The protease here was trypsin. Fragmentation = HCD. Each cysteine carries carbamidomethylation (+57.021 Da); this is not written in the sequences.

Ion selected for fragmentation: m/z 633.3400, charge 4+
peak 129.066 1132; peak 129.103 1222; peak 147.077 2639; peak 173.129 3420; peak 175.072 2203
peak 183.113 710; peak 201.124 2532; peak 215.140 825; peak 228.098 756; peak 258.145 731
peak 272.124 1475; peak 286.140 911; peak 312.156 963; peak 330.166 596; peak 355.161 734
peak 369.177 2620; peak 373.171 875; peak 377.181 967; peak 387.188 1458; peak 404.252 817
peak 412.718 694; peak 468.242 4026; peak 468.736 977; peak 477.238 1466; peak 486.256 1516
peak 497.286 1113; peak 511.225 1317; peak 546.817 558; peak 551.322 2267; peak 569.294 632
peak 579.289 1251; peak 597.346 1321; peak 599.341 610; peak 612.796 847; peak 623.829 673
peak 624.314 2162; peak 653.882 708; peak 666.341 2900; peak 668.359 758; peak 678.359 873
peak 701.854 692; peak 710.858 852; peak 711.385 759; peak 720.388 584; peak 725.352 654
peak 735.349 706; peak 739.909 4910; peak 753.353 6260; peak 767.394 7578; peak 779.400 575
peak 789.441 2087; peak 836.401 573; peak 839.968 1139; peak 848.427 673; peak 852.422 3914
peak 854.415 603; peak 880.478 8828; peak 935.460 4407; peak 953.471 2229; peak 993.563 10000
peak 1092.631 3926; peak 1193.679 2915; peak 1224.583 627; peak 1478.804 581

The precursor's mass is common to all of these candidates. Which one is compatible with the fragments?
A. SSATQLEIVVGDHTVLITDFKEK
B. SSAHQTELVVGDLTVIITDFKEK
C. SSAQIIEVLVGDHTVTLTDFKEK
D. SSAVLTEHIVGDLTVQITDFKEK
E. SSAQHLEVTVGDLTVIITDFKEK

(E)
Matched b and y ion counts: 12 for A, 23 for B, 6 for C, 6 for D and 26 for E.

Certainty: 0.99
What each peak is: 404.252 -> y3+ | 551.322 -> y4+ | 666.341 -> y5+ | 767.394 -> y6+ | 880.478 -> y7+ | 993.563 -> y8+ | 497.286 -> y8++ | 1092.631 -> y9+ | 546.817 -> y9++ | 1193.679 -> y10+ | 597.346 -> y10++ | 653.882 -> y11++ | 1478.804 -> y13+ | 739.909 -> y13++ | 789.441 -> y14++ | 839.968 -> y15++ | 175.072 -> b2+ | 511.225 -> b5+ | 624.314 -> b6+ | 753.353 -> b7+ | 377.181 -> b7++ | 852.422 -> b8+ | 953.471 -> b9+ | 477.238 -> b9++ | 1224.583 -> b12+ | 612.796 -> b12++ | 129.103 -> y1-H2O+ | 258.145 -> y2-H2O+ | 228.098 -> b3-H2O+ | 735.349 -> b7-H2O+ | 935.460 -> b9-H2O+ | 710.858 -> b14-H2O++ | 147.077 -> a2+ | 173.129 -> int. VT-CO | 183.113 -> int. VT-H2O | 201.124 -> int. VT | 215.140 -> int. LT | 272.124 -> int. VGD | 286.140 -> int. GDL | 312.156 -> int. EVT-H2O | 330.166 -> int. EVT | 373.171 -> int. TVGD | 387.188 -> int. GDLT